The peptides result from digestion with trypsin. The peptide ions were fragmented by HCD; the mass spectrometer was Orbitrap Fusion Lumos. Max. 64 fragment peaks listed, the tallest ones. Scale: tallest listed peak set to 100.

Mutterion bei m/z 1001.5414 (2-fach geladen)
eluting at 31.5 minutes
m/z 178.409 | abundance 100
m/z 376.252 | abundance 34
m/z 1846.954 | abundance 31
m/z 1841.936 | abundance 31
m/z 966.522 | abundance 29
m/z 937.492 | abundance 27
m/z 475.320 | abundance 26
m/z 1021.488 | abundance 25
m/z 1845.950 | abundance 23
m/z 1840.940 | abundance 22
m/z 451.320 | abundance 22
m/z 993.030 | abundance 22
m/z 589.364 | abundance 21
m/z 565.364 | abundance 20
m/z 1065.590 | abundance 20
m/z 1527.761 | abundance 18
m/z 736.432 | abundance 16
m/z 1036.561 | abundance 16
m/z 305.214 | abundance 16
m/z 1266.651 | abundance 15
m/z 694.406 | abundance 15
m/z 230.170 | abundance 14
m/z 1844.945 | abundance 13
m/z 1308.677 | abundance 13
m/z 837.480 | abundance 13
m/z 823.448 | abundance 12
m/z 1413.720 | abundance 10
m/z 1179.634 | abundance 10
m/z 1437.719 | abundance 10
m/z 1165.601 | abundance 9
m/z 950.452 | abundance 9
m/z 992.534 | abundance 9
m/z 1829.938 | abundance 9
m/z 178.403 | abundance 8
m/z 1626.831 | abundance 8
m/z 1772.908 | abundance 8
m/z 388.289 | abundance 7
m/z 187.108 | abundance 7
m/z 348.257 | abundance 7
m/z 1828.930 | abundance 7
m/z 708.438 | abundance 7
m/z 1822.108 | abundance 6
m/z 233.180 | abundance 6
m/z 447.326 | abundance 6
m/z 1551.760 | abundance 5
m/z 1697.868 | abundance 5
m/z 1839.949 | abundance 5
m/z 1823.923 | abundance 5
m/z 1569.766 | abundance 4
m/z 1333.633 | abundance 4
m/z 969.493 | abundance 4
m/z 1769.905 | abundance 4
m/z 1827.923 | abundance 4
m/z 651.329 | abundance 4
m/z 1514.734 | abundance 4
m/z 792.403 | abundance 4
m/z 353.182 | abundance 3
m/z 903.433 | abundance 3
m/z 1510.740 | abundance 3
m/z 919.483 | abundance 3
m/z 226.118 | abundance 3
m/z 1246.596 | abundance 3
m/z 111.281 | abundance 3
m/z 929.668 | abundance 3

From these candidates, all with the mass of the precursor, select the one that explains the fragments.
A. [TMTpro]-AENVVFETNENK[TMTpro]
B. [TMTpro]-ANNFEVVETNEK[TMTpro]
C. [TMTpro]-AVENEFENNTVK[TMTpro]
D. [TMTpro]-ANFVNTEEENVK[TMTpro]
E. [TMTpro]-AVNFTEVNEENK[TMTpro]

The answer is E.

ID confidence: 99%
Matched peaks: 376.25 b1, 966.52 b6, 937.49 y5, 475.32 b2, 451.32 y1, 993.03 p-NH3²⁺, 589.36 b3, 565.36 y2, 1065.59 b7, 1527.76 y10, 736.43 b4, 1036.56 y6, 305.21 intact tag, 1266.65 y8, 694.41 y3, 1308.68 b9, 837.48 b5, 823.45 y4, 1413.72 y9, 1179.63 b8, 1437.72 b10, 1165.60 y7, 992.53 p-H2O²⁺, 1626.83 y11, 348.26 a1, 708.44 a4, 447.33 a2, 1551.76 b11, 1510.74 y10-NH3, 919.48 y5-H2O